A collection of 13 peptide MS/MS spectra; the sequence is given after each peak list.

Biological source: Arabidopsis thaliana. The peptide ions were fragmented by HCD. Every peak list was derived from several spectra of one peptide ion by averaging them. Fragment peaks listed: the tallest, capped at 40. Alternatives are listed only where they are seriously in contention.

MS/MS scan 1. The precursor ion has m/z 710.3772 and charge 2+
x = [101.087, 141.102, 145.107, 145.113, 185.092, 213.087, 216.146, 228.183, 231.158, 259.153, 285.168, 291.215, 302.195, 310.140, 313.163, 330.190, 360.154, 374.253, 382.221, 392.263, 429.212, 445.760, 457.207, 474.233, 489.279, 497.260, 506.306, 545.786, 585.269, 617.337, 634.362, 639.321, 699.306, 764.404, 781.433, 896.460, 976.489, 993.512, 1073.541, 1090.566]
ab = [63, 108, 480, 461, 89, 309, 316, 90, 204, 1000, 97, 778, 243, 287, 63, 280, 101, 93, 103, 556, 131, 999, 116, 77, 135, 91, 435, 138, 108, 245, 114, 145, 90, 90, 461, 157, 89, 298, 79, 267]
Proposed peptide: (itraq4)-NAPPDFQNTK(itraq4)
Confidence in the match: 0.99
Chemical formula: C57[13C]6H98N16[15N]2O19
Theoretical neutral mass: 1418.7398 Da
Intensity explained: 76%
Backbone bonds with an ion: 9 of 9
Source protein: Oxygen-evolving enhancer protein 1-2, chloroplastic (PSBO2, Q9S841)
Location: 152-161
Peak annotations: 145.107 (intact tag) | 185.092 (int. PD-CO) | 213.087 (int. PD) | 231.158 (a1) | 259.153 (b1) | 291.215 (y1) | 302.195 (a2) | 310.140 (int. PPD) | 313.163 (b2-NH3) | 330.190 (b2) | 360.154 (int. PDF) | 374.253 (y2-H2O) | 392.263 (y2) | 457.207 (int. PPDF) | 489.279 (y3-NH3) | 497.260 (y7 2+) | 506.306 (y3) | 545.786 (y8 2+) | 585.269 (int. PPDFQ) | 617.337 (y4-NH3) | 634.362 (y4) | 639.321 (b5) | 699.306 (int. PPDFQN) | 764.404 (y5-NH3) | 781.433 (y5) | 896.460 (y6) | 976.489 (y7-NH3) | 993.512 (y7) | 1073.541 (y8-NH3) | 1090.566 (y8)

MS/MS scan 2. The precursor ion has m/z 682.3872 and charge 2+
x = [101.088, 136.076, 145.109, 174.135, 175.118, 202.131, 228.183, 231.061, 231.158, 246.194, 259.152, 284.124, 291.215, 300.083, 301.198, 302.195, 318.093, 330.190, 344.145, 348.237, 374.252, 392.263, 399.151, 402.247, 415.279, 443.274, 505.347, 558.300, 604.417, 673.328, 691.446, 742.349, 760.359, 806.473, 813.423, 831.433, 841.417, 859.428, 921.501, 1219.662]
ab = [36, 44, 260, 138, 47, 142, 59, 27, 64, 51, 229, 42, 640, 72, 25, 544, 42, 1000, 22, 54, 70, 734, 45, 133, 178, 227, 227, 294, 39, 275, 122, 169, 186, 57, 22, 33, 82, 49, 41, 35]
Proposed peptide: (itraq4)-GGAIDDSVITK(itraq4)
Confidence in the match: 0.99
Chemical formula: C53[13C]6H102N14[15N]2O20
Theoretical neutral mass: 1362.7598 Da
Intensity explained: 91%
Backbone bonds with an ion: 10 of 10
Source protein: Aminomethyltransferase, mitochondrial (GDCST, O65396)
Location: 127-137
Peak annotations: 145.109 (intact tag) | 174.135 (a1) | 202.131 (b1) | 231.061 (int. DD) | 231.158 (a2) | 259.152 (b2) | 291.215 (y1) | 300.083 (int. DDS-H2O) | 302.195 (a3) | 318.093 (int. DDS) | 330.190 (b3) | 344.145 (int. IDD) | 374.252 (y2-H2O) | 392.263 (y2) | 415.279 (a4) | 443.274 (b4) | 505.347 (y3) | 558.300 (b5) | 604.417 (y4) | 673.328 (b6) | 691.446 (y5) | 742.349 (b7-H2O) | 760.359 (b7) | 806.473 (y6) | 831.433 (a8) | 841.417 (b8-H2O) | 859.428 (b8) | 921.501 (y7)

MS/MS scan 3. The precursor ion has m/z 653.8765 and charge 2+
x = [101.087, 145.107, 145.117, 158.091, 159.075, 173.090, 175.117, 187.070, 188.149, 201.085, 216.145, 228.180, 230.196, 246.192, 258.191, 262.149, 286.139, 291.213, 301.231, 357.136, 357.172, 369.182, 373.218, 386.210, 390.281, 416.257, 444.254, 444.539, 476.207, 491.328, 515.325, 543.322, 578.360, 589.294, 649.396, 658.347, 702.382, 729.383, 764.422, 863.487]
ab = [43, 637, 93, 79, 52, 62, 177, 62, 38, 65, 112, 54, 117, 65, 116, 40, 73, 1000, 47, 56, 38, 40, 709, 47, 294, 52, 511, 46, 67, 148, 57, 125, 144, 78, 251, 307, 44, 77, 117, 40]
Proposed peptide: (itraq4)-IDAVDASTVK(itraq4)
Confidence in the match: 0.99
Chemical formula: C51[13C]6H99N13[15N]2O19
Theoretical neutral mass: 1305.7384 Da
Intensity explained: 80%
Backbone bonds with an ion: 9 of 9
Source protein: Probable mitochondrial-processing peptidase subunit beta, mitochondrial (MPPbeta, Q42290)
Location: 484-493
Peak annotations: 145.107 (intact tag) | 159.075 (int. AS) | 187.070 (int. DA) | 230.196 (a1) | 258.191 (b1) | 286.139 (int. DAV) | 291.213 (y1) | 357.172 (int. AVDA) | 373.218 (b2) | 390.281 (y2) | 416.257 (a3) | 444.254 (b3) | 491.328 (y3) | 515.325 (a4) | 543.322 (b4) | 578.360 (y4) | 649.396 (y5) | 658.347 (b5) | 729.383 (b6) | 764.422 (y6) | 863.487 (y7)

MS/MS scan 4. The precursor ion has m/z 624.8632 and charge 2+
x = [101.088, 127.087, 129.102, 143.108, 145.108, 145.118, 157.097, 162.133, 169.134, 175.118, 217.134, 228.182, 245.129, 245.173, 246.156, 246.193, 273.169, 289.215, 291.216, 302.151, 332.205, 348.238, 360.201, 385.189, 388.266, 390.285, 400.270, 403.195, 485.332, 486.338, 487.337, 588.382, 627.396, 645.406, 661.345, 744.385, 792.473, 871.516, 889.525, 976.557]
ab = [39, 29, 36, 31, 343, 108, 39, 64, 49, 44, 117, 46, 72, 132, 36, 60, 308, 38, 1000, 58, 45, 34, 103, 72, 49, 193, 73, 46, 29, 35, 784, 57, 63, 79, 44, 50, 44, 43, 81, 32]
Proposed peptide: (itraq4)-QSPFGTPVK(itraq4)
Confidence in the match: 0.99
Chemical formula: C52[13C]6H93N13[15N]2O15
Theoretical neutral mass: 1247.7118 Da
Intensity explained: 80%
Backbone bonds with an ion: 8 of 8
Source protein: Peptidyl-prolyl cis-trans isomerase FKBP16-4, chloroplastic (FKBP16-4, Q9SR70)
Location: 218-226
Peak annotations: 145.108 (intact tag) | 217.134 (int. PF-CO) | 245.129 (int. PF) | 245.173 (a1) | 273.169 (b1) | 291.216 (y1) | 302.151 (int. PFG) | 332.205 (a2) | 360.201 (b2) | 390.285 (y2) | 403.195 (int. PFGT) | 487.337 (y3) | 588.382 (y4) | 627.396 (y5-H2O) | 645.406 (y5) | 661.345 (b5) | 744.385 (b6-H2O) | 792.473 (y6) | 871.516 (y7-H2O) | 889.525 (y7) | 976.557 (y8)

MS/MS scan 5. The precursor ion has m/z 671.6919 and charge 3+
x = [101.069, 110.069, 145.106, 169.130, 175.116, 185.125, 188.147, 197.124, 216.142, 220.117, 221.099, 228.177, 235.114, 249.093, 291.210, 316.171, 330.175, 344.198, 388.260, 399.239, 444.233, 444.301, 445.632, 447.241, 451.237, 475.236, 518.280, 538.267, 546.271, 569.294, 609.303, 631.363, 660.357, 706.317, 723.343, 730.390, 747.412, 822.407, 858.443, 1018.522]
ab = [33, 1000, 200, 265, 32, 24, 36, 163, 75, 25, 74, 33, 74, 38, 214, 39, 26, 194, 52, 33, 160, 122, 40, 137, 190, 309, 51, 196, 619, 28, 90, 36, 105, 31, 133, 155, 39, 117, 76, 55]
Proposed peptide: (itraq4)-AAGMALAQHPVVNASC(cam)K(itraq4)
Confidence in the match: 0.99
Chemical formula: C80[13C]6H145N25[15N]2O24S2
Theoretical neutral mass: 2012.0539 Da
Intensity explained: 84%
Backbone bonds with an ion: 13 of 16
Source protein: Dihydrolipoyllysine-residue acetyltransferase component 4 of pyruvate dehydrogenase complex, chloroplastic (LTA2, Q9SQI8)
Location: 316-332
Peak annotations: 101.069 (imm Q) | 110.069 (imm H) | 145.106 (intact tag) | 169.130 (int. PV-CO) | 185.125 (int. AL) | 188.147 (a1) | 197.124 (int. PV) | 216.142 (b1) | 235.114 (int. HP) | 291.210 (y1) | 344.198 (b3) | 447.241 (a4) | 451.237 (y2) | 475.236 (b4) | 518.280 (a5) | 538.267 (y3) | 546.271 (b5) | 569.294 (y9-H2O 2+) | 609.303 (y4) | 706.317 (y5-NH3) | 723.343 (y5) | 730.390 (b7) | 822.407 (y6) | 858.443 (b8) | 1018.522 (y8)

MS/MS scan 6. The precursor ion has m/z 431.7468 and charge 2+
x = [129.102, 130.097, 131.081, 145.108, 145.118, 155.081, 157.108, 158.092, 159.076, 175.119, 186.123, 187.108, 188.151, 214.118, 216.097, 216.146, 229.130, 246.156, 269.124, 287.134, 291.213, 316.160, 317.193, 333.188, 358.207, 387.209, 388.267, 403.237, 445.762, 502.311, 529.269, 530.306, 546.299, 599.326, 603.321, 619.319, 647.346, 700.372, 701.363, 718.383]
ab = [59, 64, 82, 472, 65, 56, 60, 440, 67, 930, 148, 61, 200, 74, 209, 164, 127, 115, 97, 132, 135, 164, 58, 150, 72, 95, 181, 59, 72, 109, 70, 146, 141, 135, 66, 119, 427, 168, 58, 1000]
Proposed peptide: (itraq4)-ATNVSAR
Confidence in the match: 0.99
Chemical formula: C32[13C]3H63N12[15N]O12
Theoretical neutral mass: 861.4790 Da
Intensity explained: 65%
Backbone bonds with an ion: 5 of 6
Source protein: 5-methyltetrahydropteroyltriglutamate--homocysteine methyltransferase 1 (MS1, O50008)
Location: 413-419
Peak annotations: 131.081 (int. SA-CO) | 145.108 (intact tag) | 157.108 (y1-H2O) | 158.092 (y1-NH3) | 159.076 (int. SA) | 175.119 (y1) | 186.123 (int. NV-CO) | 187.108 (int. VS) | 188.151 (a1) | 214.118 (int. NV) | 216.097 (int. TN) | 216.146 (b1) | 229.130 (y2-NH3) | 246.156 (y2) | 316.160 (y3-NH3) | 317.193 (b2) | 333.188 (y3) | 403.237 (a3) | 502.311 (a4) | 529.269 (y5-NH3) | 530.306 (b4) | 546.299 (y5) | 599.326 (b5-H2O) | 647.346 (y6)

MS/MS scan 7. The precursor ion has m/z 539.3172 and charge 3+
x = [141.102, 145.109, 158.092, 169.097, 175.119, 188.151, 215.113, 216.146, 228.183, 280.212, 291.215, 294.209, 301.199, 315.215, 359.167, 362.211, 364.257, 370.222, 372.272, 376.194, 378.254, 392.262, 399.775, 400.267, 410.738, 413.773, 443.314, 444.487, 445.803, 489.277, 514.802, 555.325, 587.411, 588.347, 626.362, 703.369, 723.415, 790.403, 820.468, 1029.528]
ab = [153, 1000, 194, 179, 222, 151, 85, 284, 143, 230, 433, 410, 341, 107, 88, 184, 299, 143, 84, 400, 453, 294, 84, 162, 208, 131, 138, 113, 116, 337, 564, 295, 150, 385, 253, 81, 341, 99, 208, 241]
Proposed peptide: (itraq4)-AVK(itraq4)PAASDVLGSGR
Confidence in the match: 0.99
Chemical formula: C64[13C]6H122N20[15N]2O21
Theoretical neutral mass: 1614.9297 Da
Intensity explained: 59%
Backbone bonds with an ion: 10 of 13
Peak annotations: 141.102 (int. PA-CO) | 145.109 (intact tag) | 158.092 (y1-NH3) | 169.097 (int. PA) | 175.119 (y1) | 188.151 (a1) | 215.113 (y2-NH3) | 216.146 (b1) | 294.209 (b3 2+) | 315.215 (b2) | 359.167 (y4-NH3) | 372.272 (int. VK(itraq4)) | 376.194 (y4) | 378.254 (b5 2+) | 413.773 (b6 2+) | 489.277 (y5) | 514.802 (b8 2+) | 587.411 (b3) | 588.347 (y6) | 703.369 (y7) | 790.403 (y8) | 1029.528 (y11)

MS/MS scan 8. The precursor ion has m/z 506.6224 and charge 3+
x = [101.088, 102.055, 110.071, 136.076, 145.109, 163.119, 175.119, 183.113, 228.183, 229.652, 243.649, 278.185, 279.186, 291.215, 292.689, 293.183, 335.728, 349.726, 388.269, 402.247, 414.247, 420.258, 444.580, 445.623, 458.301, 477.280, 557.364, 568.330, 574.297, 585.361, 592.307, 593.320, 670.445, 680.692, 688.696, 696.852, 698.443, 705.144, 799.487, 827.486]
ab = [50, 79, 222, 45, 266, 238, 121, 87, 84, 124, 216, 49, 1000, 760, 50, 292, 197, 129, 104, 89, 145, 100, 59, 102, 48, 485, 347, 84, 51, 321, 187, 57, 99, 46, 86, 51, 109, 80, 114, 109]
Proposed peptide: (itraq4)-RGQVLEVDGEK(itraq4)
Confidence in the match: 0.99
Chemical formula: C59[13C]6H112N18[15N]2O21
Theoretical neutral mass: 1516.8453 Da
Intensity explained: 59%
Backbone bonds with an ion: 8 of 10
Peak annotations: 102.055 (imm E) | 145.109 (intact tag) | 243.649 (b3 2+) | 291.215 (y1) | 293.183 (b4 2+) | 349.726 (b5 2+) | 402.247 (y2-H2O) | 414.247 (b6 2+) | 420.258 (y2) | 458.301 (a3) | 477.280 (y3) | 557.364 (a4) | 568.330 (b4-NH3) | 574.297 (y4-H2O) | 585.361 (b4) | 592.307 (y4) | 593.320 (y4 13C) | 670.445 (a5) | 698.443 (b5) | 799.487 (a6) | 827.486 (b6)

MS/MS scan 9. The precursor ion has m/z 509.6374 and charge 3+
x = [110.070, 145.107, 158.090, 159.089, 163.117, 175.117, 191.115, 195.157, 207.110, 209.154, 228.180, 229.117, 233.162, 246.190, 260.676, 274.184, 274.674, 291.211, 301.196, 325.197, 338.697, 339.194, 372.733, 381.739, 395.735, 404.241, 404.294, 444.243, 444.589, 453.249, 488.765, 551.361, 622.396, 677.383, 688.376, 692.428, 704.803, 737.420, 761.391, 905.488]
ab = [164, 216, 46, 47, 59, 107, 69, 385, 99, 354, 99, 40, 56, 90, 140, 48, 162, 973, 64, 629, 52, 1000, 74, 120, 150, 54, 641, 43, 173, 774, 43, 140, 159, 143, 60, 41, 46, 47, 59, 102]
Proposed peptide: (itraq4)-K(itraq4)MELDAFLK(itraq4)
Confidence in the match: 0.99
Chemical formula: C62[13C]9H119N14[15N]3O17S
Theoretical neutral mass: 1525.8904 Da
Intensity explained: 65%
Backbone bonds with an ion: 8 of 8
Source protein: ATP synthase subunit alpha, mitochondrial (ATPA, P92549)
Location: 492-500
Peak annotations: 145.107 (intact tag) | 209.154 (b1 2+) | 229.117 (int. LD) | 274.184 (y1-NH3) | 274.674 (b2 2+) | 291.211 (y1) | 339.194 (b3 2+) | 395.735 (b4 2+) | 404.294 (y2) | 444.243 (b5-H2O 2+) | 453.249 (b5 2+) | 488.765 (b6 2+) | 551.361 (y3) | 622.396 (y4) | 677.383 (b3) | 737.420 (y5) | 905.488 (b5)

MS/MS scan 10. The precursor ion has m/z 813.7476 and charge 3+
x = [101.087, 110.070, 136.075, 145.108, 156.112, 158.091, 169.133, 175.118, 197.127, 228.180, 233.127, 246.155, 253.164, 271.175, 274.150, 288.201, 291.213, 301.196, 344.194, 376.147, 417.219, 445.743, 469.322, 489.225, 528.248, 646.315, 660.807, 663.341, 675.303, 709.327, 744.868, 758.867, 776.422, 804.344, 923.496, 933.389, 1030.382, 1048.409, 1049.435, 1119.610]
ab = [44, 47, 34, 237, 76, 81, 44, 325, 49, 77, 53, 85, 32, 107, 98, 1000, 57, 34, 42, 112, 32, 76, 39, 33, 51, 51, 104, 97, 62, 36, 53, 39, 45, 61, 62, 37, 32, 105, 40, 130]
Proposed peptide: (itraq4)-EGNTEEEDK(itraq4)PVFLPYDLR
Confidence in the match: 0.99
Chemical formula: C103[13C]6H167N25[15N]2O36
Theoretical neutral mass: 2438.2209 Da
Intensity explained: 84%
Backbone bonds with an ion: 12 of 17
Peak annotations: 136.075 (imm Y) | 145.108 (intact tag) | 158.091 (y1-NH3) | 169.133 (int. PV-CO) | 175.118 (y1) | 197.127 (int. PV) | 246.155 (a1) | 271.175 (y2-NH3) | 274.150 (b1) | 288.201 (y2) | 344.194 (int. PVF) | 376.147 (int. PYD) | 417.219 (a3) | 469.322 (int. K(itraq4)PV) | 489.225 (int. LPYD) | 528.248 (b4-H2O) | 646.315 (y5-NH3) | 660.807 (b9 2+) | 663.341 (y5) | 675.303 (b5) | 709.327 (b10 2+) | 758.867 (b11 2+) | 776.422 (y6) | 804.344 (b6) | 923.496 (y7) | 933.389 (b7) | 1048.409 (b8) | 1119.610 (y9)

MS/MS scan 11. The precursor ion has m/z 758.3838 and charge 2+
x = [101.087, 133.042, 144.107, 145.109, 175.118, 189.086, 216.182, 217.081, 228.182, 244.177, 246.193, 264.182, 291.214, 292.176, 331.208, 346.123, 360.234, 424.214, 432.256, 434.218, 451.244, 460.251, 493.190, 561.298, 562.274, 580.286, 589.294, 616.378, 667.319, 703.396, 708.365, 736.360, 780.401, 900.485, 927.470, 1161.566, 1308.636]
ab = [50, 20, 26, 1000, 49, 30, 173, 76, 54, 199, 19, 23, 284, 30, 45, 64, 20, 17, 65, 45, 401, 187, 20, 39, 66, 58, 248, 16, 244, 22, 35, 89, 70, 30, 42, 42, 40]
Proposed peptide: (itraq4)-VSEEFISEC(cam)K(itraq4)
Confidence in the match: 0.99
Chemical formula: C60[13C]6H106N14[15N]2O22S
Theoretical neutral mass: 1514.7530 Da
Intensity explained: 89%
Backbone bonds with an ion: 9 of 9
Peak annotations: 133.042 (imm C(cam)) | 145.109 (intact tag) | 189.086 (int. SE-CO) | 216.182 (a1) | 217.081 (int. SE) | 244.177 (b1) | 291.214 (y1) | 331.208 (b2) | 346.123 (int. SEE) | 432.256 (a3) | 434.218 (y2-NH3) | 451.244 (y2) | 460.251 (b3) | 493.190 (int. SEEF) | 561.298 (a4) | 562.274 (y3-H2O) | 580.286 (y3) | 589.294 (b4) | 667.319 (y4) | 708.365 (a5) | 736.360 (b5) | 780.401 (y5) | 927.470 (y6)

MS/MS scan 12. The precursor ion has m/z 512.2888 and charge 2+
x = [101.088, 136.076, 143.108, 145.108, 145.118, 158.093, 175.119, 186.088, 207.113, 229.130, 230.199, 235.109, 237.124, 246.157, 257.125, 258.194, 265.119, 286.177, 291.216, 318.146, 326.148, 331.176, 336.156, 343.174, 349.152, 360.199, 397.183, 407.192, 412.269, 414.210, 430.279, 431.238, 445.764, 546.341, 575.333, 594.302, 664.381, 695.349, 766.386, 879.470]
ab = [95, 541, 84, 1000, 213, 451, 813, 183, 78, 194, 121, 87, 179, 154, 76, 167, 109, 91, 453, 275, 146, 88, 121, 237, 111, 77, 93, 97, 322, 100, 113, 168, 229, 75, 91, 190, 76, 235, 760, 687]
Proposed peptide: (itraq4)-IATYANAR
Confidence in the match: 0.99
Chemical formula: C42[13C]3H74N13[15N]O13
Theoretical neutral mass: 1022.5631 Da
Intensity explained: 76%
Backbone bonds with an ion: 7 of 7
Source protein: Pyrophosphate-energized vacuolar membrane proton pump 1 (AVP1, P31414)
Location: 167-174
Peak annotations: 136.076 (imm Y) | 145.108 (intact tag) | 158.093 (y1-NH3) | 175.119 (y1) | 186.088 (int. AN) | 207.113 (int. YA-CO) | 229.130 (y2-NH3) | 230.199 (a1) | 235.109 (int. YA) | 237.124 (int. TY-CO) | 246.157 (y2) | 257.125 (int. ANA) | 258.194 (b1) | 265.119 (int. TY) | 318.146 (int. ATY-H2O) | 336.156 (int. ATY) | 343.174 (y3-NH3) | 349.152 (int. YAN) | 360.199 (y3) | 407.192 (int. ATYA) | 412.269 (b3-H2O) | 414.210 (y4-NH3) | 430.279 (b3) | 431.238 (y4) | 575.333 (b4-H2O) | 594.302 (y5) | 664.381 (b5) | 695.349 (y6) | 766.386 (y7)

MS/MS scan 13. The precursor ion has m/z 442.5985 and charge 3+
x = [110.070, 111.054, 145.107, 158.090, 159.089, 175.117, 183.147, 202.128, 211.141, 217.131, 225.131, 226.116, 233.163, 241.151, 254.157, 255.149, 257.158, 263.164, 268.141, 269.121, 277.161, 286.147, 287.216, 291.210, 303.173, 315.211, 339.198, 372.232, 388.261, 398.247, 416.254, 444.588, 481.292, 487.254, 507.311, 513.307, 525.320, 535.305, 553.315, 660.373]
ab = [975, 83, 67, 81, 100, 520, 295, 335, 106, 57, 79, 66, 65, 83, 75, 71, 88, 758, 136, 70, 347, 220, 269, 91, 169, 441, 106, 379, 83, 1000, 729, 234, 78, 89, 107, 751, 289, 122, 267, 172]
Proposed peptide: (itraq4)-GITHLFPIQR
Confidence in the match: 0.99
Chemical formula: C59[13C]3H100N17[15N]O14
Theoretical neutral mass: 1324.7737 Da
Intensity explained: 74%
Backbone bonds with an ion: 8 of 9
Source protein: DEAD-box ATP-dependent RNA helicase 3, chloroplastic (RH3, Q8L7S8)
Location: 121-130
Peak annotations: 110.070 (imm H) | 145.107 (intact tag) | 158.090 (y1-NH3) | 175.117 (y1) | 183.147 (int. PI-CO) | 202.128 (b1) | 211.141 (int. PI) | 257.158 (y4 2+) | 277.161 (b4 2+) | 286.147 (y2-NH3) | 287.216 (a2) | 303.173 (y2) | 315.211 (b2) | 339.198 (int. PIQ) | 388.261 (a3) | 398.247 (b3-H2O) | 416.254 (b3) | 513.307 (y4) | 525.320 (a4) | 535.305 (b4-H2O) | 553.315 (b4) | 660.373 (y5)